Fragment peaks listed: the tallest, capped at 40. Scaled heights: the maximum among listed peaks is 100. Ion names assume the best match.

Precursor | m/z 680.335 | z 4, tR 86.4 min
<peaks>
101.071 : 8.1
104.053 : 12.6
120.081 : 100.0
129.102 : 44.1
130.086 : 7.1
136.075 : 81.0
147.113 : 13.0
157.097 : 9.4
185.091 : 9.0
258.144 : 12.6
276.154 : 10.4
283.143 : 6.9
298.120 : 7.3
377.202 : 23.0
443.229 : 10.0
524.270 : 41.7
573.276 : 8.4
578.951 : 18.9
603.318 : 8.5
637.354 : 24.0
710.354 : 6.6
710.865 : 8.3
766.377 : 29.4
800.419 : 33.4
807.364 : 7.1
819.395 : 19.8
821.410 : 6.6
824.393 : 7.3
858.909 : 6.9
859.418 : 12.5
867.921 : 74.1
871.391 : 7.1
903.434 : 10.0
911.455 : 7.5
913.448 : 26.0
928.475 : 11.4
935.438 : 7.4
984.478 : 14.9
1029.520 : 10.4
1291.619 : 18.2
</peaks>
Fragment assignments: 101.071 [Q immonium]; 104.053 [M immonium]; 120.081 [F immonium]; 129.102 [y1-H2O]; 130.086 [y1-NH3]; 136.075 [Y immonium]; 147.113 [y1]; 157.097 [internal PS-CO]; 185.091 [internal PS]; 258.144 [y2-H2O]; 276.154 [y2]; 377.202 [y3]; 524.270 [y4]; 578.951 [y14 3+]; 603.318 [b5]; 637.354 [y5]; 710.354 [y11 2+]; 766.377 [b6]; 800.419 [y6]; 819.395 [y13 2+]; 858.909 [y14-H2O 2+]; 859.418 [y14-H2O 2+ 13C]; 867.921 [y14 2+]; 903.434 [y15 2+]; 911.455 [y7-NH3]; 913.448 [b7]; 928.475 [y7]; 984.478 [b8]; 1029.520 [y8]; 1291.619 [y10]
Proposed sequence: IKETMYFAPSMKDFTQYIFTEK (99%)
Chemical formula: C127H188N26O36S2
Monoisotopic mass: 2717.3121 Da
Backbone bonds with an ion: 15 of 21
Taxon: Homo sapiens
Observed mass: 2717.311 Da

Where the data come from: This one is from Homo sapiens. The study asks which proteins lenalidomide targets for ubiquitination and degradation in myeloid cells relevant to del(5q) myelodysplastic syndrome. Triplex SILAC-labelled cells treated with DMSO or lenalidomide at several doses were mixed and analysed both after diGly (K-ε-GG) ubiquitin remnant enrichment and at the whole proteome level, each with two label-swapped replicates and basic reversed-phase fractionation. Protein digestion was performed with trypsin. Fragmentation = HCD.